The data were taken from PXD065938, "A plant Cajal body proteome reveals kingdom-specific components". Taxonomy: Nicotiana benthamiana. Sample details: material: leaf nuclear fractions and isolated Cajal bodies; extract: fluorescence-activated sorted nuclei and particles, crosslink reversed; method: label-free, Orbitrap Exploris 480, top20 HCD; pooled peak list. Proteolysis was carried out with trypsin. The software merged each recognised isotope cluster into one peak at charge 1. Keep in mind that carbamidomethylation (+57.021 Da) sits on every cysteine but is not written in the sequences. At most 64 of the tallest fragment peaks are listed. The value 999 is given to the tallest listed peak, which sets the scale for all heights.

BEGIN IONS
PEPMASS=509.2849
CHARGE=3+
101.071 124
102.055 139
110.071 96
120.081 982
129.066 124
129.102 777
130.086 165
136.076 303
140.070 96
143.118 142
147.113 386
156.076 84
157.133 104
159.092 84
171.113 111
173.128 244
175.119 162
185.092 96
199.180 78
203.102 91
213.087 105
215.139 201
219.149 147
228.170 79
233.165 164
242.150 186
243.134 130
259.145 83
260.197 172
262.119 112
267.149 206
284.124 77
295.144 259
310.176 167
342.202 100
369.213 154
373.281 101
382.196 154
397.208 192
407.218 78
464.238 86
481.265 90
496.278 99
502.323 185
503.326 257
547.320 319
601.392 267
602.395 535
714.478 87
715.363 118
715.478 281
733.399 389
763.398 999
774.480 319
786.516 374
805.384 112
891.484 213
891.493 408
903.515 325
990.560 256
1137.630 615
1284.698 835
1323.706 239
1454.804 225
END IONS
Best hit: AGLFFVKPNELYK - firm, 99%
Elemental formula: C75H112N16O18; Theoretical neutral mass: 1524.8341 Da; Precursor error: -0.8 ppm; Explained intensity: 45%; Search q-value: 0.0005
What each peak is: 101.071 -> a2, 102.055 -> immonium E, 120.081 -> immonium F, 129.066 -> b2, 129.102 -> y1-H2O, 130.086 -> y1-NH3, 136.076 -> immonium Y, 147.113 -> y1, 242.150 -> b3, 310.176 -> y2, 763.398 -> y6, 891.493 -> y7, 990.560 -> y8, 1137.630 -> y9, 1284.698 -> y10, 1454.804 -> y12